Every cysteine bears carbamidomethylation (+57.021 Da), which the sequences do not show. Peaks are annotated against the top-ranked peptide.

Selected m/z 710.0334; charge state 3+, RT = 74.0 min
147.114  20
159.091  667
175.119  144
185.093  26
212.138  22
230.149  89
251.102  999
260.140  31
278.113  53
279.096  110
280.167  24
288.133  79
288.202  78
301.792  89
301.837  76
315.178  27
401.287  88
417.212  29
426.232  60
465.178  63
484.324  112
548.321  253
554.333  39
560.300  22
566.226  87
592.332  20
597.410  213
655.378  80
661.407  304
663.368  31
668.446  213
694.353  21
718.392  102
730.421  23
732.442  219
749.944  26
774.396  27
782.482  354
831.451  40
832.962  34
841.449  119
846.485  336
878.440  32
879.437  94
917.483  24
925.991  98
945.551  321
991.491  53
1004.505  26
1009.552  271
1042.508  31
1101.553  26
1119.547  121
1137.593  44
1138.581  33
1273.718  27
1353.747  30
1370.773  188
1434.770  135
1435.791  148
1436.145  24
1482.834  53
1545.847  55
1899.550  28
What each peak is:
y1	175.119
y2	288.202
y3	401.287
y4	548.321
y5	661.407
y6	732.442
y7	846.485
y8	1009.552
y12	1434.770
b2	279.096
b3	465.178
b4	566.226
b8	991.491
b9	1119.547
y4-CH4SO	484.324
y5-CH4SO	597.410
y6-CH4SO	668.446
y7-CH4SO	782.482
y8-CH4SO	945.551
y11-CH4SO	1273.718
y12-CH4SO	1370.773
y13-NH3	1545.847
a2	251.102
PS internal	185.093
TK-H2O internal	212.138
TK internal	230.149
WT-CO internal	260.140
YN internal	278.113
WT internal	288.133
PSLQ internal	426.232
imm W	159.091
Suggested sequence: DYWTKPSLQYNAIM[Oxidation]LIR
How sure: near certain, 99%
Runners-up: n/a
Modified residues: oxidation on M14
Chemical formula: C98H150N24O27S
Error: -1.8 ppm
Share of listed intensity explained: 79%
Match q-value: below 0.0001
Taxon: Sordaria macrospora
Observed mass: 2127.078 Da
Order not shown by the fragments: D1-Y2, P6-L8

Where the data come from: Source species: Sordaria macrospora. enzyme=trypsin.